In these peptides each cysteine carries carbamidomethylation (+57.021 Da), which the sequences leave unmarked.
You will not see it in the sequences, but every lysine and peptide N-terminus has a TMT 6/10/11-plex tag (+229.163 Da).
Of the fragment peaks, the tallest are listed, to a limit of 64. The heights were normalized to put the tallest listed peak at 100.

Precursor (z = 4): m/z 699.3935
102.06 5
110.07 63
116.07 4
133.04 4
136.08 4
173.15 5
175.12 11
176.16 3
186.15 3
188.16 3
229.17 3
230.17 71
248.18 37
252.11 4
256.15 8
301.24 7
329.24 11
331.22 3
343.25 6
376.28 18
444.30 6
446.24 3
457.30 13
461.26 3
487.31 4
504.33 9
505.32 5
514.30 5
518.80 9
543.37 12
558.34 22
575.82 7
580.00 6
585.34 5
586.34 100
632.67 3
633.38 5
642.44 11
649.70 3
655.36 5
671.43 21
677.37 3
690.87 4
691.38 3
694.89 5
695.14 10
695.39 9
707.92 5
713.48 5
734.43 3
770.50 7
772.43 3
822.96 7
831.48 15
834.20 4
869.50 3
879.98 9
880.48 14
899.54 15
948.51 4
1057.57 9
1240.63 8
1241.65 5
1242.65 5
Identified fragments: y1 +K = 376.28 | y2 +Q = 504.33 | y3 +E = 633.38 | y4 +T = 734.43 | y5 +P = 831.48 | y7 +PE = 1057.57 | y8 2+ +K = 707.92 | y9 2+ +E = 772.43 | y10 2+ +T = 822.96 | y11 2+ +N = 879.98 | y12 2+ +H = 948.51 | y12 3+ = 632.67 | b1 +I = 343.25 | b2 +T = 444.30 | b3 +V = 543.37 | b4 +V = 642.44 | b5 +A = 713.48 | b6 +G = 770.50 | b7 +E = 899.54 | b8 2+ +H = 518.80 | b9 2+ +N = 575.82 | b11 2+ +TE = 690.87 | b12 2+ +K = 869.50 | b12 3+ = 580.00 | y2-NH3 = 487.31 | p-H2O 4+ = 694.89 | p-NH3 4+ = 695.14 | immonium E = 102.06 | immonium H = 110.07 | tag ion = 230.17 | p-NH3 4+ M+1 = 695.39 | y11 2+ M+1 = 880.48
Likeliest peptide: ITVVAGEHNTEKPEPTEQK 0.99
Chemical formula: C114[13C]12H207N28[15N]3O39; Calculated mass: 2793.5481 Da; Matched intensity: 53%; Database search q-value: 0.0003; Source protein: Coagulation factor IX (F9, P00741); Location: 276-294; Organism: Bos taurus; Observed mass: 2793.545 Da; Residues the ladder does not order: P13-E14

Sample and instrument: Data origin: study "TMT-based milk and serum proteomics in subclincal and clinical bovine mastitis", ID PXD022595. Derived from Bos taurus. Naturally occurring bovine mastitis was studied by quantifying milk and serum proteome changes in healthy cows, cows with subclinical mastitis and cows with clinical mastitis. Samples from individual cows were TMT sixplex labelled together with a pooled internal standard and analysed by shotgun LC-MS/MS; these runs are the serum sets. The sample: material: serum. Proteins were digested with trypsin. Note that the instrument was Q Exactive.